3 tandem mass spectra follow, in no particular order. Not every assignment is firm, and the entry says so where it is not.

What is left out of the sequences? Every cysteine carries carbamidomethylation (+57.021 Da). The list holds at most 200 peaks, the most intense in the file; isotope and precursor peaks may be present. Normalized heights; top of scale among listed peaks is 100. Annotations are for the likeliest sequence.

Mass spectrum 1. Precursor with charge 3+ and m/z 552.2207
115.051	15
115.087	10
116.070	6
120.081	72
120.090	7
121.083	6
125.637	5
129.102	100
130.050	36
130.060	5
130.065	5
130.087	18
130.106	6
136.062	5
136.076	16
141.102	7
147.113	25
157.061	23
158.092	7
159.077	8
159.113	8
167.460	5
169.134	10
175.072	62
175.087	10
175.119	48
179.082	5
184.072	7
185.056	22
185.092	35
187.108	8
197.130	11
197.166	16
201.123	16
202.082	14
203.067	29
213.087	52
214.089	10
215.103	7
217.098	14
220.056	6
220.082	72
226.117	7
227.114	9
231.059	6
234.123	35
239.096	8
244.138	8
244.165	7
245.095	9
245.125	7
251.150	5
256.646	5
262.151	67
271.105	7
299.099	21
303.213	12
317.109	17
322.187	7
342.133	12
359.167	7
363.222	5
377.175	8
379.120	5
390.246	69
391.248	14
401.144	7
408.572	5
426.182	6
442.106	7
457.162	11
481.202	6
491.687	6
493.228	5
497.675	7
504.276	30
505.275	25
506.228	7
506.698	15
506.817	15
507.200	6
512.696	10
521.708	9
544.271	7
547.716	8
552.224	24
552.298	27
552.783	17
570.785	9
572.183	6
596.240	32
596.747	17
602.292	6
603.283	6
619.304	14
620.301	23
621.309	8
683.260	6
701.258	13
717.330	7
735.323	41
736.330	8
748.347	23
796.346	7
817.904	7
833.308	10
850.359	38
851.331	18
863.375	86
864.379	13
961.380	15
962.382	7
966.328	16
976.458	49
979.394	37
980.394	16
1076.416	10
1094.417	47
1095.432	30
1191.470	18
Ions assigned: 147.113 y1 +K; 303.213 y2 +R; 390.246 y3 +S; 620.301 y5 +DD; 735.323 y6 +D; 850.359 y7 +D; 979.394 y8 +E; 1094.417 y9 +D; 547.716 y9++; 1191.470 y10 +P; 596.240 y10++; 203.067 b2 +DS; 317.109 b3 +N; 129.102 y1-H2O; 130.087 y1-NH3; 244.138 y4-H2O++; 602.292 y5-H2O; 603.283 y5-NH3; 359.167 y6-H2O++; 961.380 y8-H2O; 481.202 y8-H2O++; 1076.416 y9-H2O; 185.056 b2-H2O; 299.099 b3-H2O; 175.072 a2; 552.224 prec+++; 572.183 PDEDD internal; 120.081 immonium F; 121.083 immonium F isotope; 391.248 y3 isotope; 621.309 y5 isotope; 736.330 y6 isotope; 962.382 y8-H2O isotope; 980.394 y8 isotope
Candidate: DSNFPDEDDDDSRK, near certain
Theoretical neutral mass: 1653.6391 Da
Precursor error: +0.7 ppm
Cleavages seen: 11 of 13

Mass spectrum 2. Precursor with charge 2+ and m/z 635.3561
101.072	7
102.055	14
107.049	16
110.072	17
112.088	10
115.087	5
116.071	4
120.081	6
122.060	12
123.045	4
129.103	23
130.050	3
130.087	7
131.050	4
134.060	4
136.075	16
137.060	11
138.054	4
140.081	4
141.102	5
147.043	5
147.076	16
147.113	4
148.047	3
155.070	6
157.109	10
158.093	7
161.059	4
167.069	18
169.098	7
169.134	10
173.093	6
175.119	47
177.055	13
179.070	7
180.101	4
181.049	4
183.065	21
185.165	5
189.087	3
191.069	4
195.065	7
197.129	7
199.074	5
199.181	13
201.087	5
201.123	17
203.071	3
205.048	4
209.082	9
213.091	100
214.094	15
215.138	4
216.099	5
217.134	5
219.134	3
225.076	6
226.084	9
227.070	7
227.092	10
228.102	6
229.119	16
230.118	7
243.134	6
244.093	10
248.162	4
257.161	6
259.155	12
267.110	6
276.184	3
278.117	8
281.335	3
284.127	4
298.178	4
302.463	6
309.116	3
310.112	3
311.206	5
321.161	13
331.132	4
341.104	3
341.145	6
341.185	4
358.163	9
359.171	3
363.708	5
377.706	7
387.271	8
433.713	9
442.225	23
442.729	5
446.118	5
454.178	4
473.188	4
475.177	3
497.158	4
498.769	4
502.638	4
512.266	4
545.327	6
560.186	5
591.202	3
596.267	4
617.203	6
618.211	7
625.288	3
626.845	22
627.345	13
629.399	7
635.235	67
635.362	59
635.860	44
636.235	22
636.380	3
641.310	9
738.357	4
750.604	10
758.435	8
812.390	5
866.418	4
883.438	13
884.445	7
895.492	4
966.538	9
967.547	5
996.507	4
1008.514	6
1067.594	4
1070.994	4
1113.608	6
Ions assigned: 175.119 y1 +R; 387.271 y3 +LV; 629.399 y5 +IE; 758.435 y6 +E; 895.492 y7 +H; 966.538 y8 +A; 1113.608 y9 +F; 512.266 b4; 641.310 b5 +E; 321.161 b5++; 377.706 b6++ +I; 883.438 b7 +E; 442.225 b7++; 996.507 b8 +L; 498.769 b8++; 157.109 y1-H2O; 158.093 y1-NH3; 257.161 y2-NH3; 866.418 b7-NH3; 433.713 b7-NH3++; 276.184 a2; 626.845 prec-NH3++; 102.055 immonium E; 110.072 immonium H; 112.088 immonium R-NH3; 120.081 immonium F; 442.729 b7++ isotope; 627.345 prec-NH3++ isotope; 884.445 b7 isotope; 967.547 y8 isotope
Candidate: RFAHEIELVR, near certain
Theoretical neutral mass: 1268.6990 Da
Precursor error: -1.0 ppm
Cleavages seen: 9 of 9

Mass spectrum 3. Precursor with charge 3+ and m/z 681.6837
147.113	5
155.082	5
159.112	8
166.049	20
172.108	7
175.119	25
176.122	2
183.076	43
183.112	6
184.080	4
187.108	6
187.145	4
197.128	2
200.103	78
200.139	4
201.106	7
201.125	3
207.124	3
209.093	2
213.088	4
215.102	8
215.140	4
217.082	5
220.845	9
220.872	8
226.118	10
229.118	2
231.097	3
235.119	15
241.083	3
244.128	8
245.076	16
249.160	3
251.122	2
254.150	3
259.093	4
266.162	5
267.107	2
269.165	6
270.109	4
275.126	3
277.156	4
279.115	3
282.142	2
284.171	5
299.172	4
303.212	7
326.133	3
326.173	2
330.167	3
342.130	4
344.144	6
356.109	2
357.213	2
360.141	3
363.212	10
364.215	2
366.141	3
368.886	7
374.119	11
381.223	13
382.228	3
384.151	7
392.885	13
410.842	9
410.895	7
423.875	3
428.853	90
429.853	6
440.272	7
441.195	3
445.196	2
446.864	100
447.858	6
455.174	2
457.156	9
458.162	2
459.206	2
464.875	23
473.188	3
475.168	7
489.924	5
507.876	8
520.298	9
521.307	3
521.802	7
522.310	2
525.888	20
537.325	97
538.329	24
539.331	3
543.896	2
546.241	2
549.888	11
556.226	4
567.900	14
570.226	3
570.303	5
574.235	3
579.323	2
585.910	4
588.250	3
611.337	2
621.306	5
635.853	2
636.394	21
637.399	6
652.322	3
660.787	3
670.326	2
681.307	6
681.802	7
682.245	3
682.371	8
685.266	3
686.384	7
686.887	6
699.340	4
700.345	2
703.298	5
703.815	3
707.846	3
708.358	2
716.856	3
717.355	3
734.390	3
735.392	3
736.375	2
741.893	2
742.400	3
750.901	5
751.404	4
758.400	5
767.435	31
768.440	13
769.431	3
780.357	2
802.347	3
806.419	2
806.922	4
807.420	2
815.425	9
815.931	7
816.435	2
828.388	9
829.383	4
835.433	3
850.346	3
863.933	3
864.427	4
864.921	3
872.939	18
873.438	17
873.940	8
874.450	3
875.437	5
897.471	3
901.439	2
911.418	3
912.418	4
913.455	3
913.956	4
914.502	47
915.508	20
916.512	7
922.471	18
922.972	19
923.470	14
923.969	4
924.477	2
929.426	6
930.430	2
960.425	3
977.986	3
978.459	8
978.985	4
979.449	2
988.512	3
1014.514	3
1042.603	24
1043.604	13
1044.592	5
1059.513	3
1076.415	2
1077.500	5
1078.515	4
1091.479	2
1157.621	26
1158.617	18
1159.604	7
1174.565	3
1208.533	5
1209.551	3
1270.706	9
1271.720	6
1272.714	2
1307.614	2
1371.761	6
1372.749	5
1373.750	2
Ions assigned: none made
Candidate: none found

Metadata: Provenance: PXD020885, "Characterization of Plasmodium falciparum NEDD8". The sample originates from Saccharomyces cerevisiae. The peptides result from digestion with trypsin. Precursors were fragmented using HCD; instrument: Q Exactive HF.